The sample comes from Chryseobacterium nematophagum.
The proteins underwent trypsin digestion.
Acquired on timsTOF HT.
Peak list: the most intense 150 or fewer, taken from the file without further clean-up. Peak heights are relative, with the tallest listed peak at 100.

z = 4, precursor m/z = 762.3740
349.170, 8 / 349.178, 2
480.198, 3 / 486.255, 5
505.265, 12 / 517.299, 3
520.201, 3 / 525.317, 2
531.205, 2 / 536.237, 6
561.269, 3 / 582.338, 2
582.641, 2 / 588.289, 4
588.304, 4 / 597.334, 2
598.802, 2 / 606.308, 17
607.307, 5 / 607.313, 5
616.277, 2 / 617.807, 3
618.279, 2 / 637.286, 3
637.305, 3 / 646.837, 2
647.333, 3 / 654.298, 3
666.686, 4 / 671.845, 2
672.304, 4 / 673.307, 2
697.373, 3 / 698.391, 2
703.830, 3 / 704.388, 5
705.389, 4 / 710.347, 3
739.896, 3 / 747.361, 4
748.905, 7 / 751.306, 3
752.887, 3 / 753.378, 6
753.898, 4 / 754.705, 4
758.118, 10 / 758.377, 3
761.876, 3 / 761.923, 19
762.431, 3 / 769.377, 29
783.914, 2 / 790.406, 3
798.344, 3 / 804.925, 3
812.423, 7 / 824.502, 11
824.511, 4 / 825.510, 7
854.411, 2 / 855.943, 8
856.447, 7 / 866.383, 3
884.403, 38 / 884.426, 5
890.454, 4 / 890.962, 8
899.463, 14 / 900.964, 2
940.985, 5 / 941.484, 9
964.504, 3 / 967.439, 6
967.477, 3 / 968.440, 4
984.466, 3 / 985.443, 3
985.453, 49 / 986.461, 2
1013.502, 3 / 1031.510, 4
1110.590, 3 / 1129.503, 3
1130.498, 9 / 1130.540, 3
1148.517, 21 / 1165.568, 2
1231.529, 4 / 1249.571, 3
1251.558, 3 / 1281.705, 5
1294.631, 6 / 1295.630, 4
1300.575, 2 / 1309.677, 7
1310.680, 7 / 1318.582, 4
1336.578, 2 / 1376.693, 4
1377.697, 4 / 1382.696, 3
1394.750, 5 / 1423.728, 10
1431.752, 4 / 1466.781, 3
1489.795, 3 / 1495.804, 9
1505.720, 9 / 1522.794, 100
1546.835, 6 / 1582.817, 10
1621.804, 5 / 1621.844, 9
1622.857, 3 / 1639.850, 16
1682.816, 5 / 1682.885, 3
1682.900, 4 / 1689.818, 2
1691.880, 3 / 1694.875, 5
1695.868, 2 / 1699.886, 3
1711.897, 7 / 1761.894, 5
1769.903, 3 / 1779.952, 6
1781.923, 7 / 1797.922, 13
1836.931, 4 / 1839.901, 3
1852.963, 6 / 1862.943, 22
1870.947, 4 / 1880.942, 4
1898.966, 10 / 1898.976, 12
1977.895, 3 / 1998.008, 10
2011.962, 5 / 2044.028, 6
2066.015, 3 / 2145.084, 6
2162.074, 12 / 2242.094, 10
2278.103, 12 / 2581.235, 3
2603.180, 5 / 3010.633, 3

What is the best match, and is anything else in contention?
- VTVKPNGKPVMENTSGASTYTDYTGVN[+0.9840]SK, 95%

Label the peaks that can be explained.
349.17 (y3), 505.27 (y5), 588.30 (y6-H2O), 606.31 (y6), 607.31 (y6 M+1), 607.31 (y6 M+1), 616.28 (y11-H2O++), 672.30 (int. PVMENT), 673.31 (int. PVMENT M+1), 739.90 (b14-NH3++), 758.12 (prec-NH3++++), 769.38 (y7), 824.50 (b8), 825.51 (b8 M+1), 855.94 (b17++), 856.45 (b17++ M+1), 866.38 (y8-H2O), 884.40 (y8), 890.45 (b18-H2O++), 890.96 (b18-NH3++), 899.46 (b18++), 940.99 (b19-H2O++), 941.48 (b19-NH3++), 967.44 (y9-H2O), 967.48 (b28+++), 968.44 (y9-H2O M+1), 985.44 (y9), 1031.51 (b20++), 1130.50 (y10-H2O), 1130.54 (b22-H2O++), 1148.52 (y10), 1231.53 (y11-H2O), 1249.57 (y11), 1318.58 (y12-H2O), 1336.58 (y12), 1394.75 (b13), 1495.80 (b14), 1582.82 (b15), 1621.84 (b16-H2O), 1622.86 (b16-H2O M+1), 1639.85 (b16), 1797.92 (b18), 1880.94 (b19-H2O), 1898.97 (b19), 2044.03 (b20-H2O), 2145.08 (b21-H2O), 2278.10 (b22), 2581.24 (b25-H2O)

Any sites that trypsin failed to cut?
No missed cleavages.